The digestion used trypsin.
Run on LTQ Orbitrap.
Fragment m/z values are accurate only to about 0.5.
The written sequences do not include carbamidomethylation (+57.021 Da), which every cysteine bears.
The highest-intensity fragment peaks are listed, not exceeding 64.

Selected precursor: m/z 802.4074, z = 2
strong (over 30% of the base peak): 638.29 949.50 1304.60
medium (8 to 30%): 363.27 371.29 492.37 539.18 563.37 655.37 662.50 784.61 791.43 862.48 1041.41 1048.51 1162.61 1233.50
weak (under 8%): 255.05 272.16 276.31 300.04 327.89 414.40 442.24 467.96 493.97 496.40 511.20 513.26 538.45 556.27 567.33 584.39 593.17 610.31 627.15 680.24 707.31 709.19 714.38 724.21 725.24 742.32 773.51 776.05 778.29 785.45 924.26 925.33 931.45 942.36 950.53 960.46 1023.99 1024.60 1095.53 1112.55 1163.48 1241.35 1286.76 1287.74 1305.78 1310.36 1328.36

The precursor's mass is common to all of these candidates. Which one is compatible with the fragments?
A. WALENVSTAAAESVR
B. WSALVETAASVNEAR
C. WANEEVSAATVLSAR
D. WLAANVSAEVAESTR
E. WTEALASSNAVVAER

Answer: D, WLAANVSAEVAESTR.

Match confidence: 99%
Matched peaks:
| m/z | ion |
|---|---|
| 272.16 | a(2) |
| 276.31 | y(2) |
| 300.04 | b(2) |
| 363.27 | y(3) |
| 371.29 | b(3) |
| 414.40 | a(4) |
| 442.24 | b(4) |
| 492.37 | y(4) |
| 539.18 | b(5)-NH3 |
| 556.27 | b(5) |
| 563.37 | y(5) |
| 638.29 | b(6)-NH3 |
| 655.37 | b(6) |
| 662.50 | y(6) |
| 742.32 | b(7) |
| 773.51 | y(7)-H2O |
| 791.43 | y(7) |
| 862.48 | y(8) |
| 925.33 | b(9)-NH3 |
| 931.45 | y(9)-H2O |
| 942.36 | b(9) |
| 949.50 | y(9) |
| 950.53 | y(9) 13C |
| 1024.60 | b(10)-NH3 |
| 1041.41 | b(10) |
| 1048.51 | y(10) |
| 1095.53 | b(11)-NH3 |
| 1112.55 | b(11) |
| 1162.61 | y(11) |
| 1163.48 | y(11) 13C |
| 1233.50 | y(12) |
| 1304.60 | y(13) |
| 1305.78 | y(13) 13C |